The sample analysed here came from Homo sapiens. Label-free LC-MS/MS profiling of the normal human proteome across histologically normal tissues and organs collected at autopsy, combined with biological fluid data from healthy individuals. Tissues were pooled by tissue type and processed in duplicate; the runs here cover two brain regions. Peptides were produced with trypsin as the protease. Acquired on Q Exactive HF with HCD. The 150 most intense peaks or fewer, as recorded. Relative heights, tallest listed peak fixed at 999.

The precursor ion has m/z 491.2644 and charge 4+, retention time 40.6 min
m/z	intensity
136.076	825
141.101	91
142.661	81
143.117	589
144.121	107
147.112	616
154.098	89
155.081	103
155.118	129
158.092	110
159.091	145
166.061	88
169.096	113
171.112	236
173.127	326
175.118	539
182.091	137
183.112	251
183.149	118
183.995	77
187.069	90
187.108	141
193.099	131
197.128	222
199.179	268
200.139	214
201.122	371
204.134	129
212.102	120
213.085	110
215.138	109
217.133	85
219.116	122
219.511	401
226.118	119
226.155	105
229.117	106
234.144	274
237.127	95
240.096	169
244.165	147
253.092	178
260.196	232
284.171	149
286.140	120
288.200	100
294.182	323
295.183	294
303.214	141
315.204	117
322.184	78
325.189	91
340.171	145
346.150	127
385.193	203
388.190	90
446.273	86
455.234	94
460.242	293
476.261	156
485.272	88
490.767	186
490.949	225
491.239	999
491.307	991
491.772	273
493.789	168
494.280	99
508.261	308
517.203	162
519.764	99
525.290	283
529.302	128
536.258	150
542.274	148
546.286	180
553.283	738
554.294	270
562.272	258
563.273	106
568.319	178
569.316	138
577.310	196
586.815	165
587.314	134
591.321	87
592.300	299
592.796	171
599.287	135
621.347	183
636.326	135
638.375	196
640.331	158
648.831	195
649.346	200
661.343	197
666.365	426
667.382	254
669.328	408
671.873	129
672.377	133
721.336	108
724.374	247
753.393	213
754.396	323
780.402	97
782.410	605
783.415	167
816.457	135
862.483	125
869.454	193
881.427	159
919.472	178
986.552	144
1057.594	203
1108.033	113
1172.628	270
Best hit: (+57.02)-GNRPAILTYHDVGLNHK - 0.70
Marked peaks:
136.08,Imm-Y
147.11,y1
193.10,b3^2
284.17,y2
385.19,b3
460.24,y8^2
517.20,int(TYHD)
525.29,a5
536.26,b5-NH3
553.28,b5
568.32,y5
592.30,y10^2
592.80,y10^2 iso1
638.38,a6
640.33,y11-NH3^2
648.83,y11^2
649.35,b6-NH3
666.37,b6
667.38,y6
782.41,y7
783.42,y7 iso1
862.48,b8-H2O
919.47,y8